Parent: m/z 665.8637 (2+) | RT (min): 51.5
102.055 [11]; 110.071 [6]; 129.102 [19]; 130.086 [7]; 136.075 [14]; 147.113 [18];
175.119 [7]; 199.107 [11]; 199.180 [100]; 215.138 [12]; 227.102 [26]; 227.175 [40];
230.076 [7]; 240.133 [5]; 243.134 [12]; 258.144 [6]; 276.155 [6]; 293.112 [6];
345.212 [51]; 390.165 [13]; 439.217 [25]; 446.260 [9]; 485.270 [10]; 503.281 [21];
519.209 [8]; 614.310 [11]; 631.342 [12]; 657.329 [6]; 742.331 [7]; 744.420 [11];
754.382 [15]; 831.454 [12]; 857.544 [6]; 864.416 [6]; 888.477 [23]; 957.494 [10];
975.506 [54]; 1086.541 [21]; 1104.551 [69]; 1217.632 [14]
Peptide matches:
#1 ILESGSLQGTPTK: secure
Modifications: none | Calculated monoisotopic mass: 1329.7140 Da | Precursor error: -0.9 ppm | Explained intensity: 78% | Backbone bonds with an ion: 11 of 12 | Order not fixed by the main ion series: P11-T12
Peak annotations: 147.113 is y1 | 345.212 is y3 | 446.260 is y4 | 503.281 is y5 | 631.342 is y6 | 744.420 is y7 | 831.454 is y8 | 888.477 is y9 | 975.506 is y10 | 1104.551 is y11 | 1217.632 is y12 | 227.175 is b2 | 129.102 is y1-H2O | 130.086 is y1-NH3 | 485.270 is y5-H2O | 614.310 is y6-NH3 | 957.494 is y10-H2O | 1086.541 is y11-H2O | 199.180 is a2 | 199.107 is internal-TP | 215.138 is internal-LE-CO | 240.133 is internal-GSL-H2O | 243.134 is internal-LE | 258.144 is internal-GSL | 102.055 is E immonium

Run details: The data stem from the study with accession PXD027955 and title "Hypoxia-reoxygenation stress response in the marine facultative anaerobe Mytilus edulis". This sample is of Mytilus edulis origin. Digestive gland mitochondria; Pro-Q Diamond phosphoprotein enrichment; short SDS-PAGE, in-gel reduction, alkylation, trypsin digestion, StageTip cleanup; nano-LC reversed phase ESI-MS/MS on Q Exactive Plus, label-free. Recorded for this sample: material: digestive gland mitochondria; extract: phosphoprotein enrichment; treatment: hypoxia-reoxygenation (10 min anoxia, 15 min reoxygenation). Digestion was done with trypsin.